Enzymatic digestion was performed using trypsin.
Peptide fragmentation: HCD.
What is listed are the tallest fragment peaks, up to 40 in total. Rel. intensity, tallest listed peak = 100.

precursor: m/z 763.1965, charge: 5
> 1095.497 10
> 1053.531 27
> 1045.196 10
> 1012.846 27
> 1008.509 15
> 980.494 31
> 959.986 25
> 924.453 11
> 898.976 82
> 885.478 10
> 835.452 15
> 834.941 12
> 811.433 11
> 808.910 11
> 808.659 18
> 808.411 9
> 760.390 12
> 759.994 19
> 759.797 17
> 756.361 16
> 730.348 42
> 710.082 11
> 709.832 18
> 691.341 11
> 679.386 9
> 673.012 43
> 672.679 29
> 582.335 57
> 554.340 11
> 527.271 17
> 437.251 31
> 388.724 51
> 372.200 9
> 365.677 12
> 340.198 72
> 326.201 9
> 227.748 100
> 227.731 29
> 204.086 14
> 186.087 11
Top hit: TNRPLPPPPSQRPTEQPPGVGQVQEAPSIGVNN[Deamidated]SHK
ID confidence: tentative
Next best: TNRPLPPPPSQRPTEQPPGVGQVQEAPSIGVN[Deamidated]NSHK - tentative
Too few site-determining ions to place the modification firmly.
Peak identities under the best match: y7 756.361, y10 1053.531, y10²⁺ 527.271, y13²⁺ 691.341, y19²⁺ 959.986, y20²⁺ 1008.509, y20³⁺ 672.679, y28³⁺ 980.494, y29³⁺ 1012.846, y30³⁺ 1045.196, b3 372.200, b5 582.335, b6 679.386, b6²⁺ 340.198, b7²⁺ 388.724, b8²⁺ 437.251, b15²⁺ 834.941, b16²⁺ 898.976, a5 554.340, p-NH3⁵⁺ 759.797, internal-GQ 186.087, y20³⁺ 13C 673.012, p-NH3⁵⁺ 13C 759.994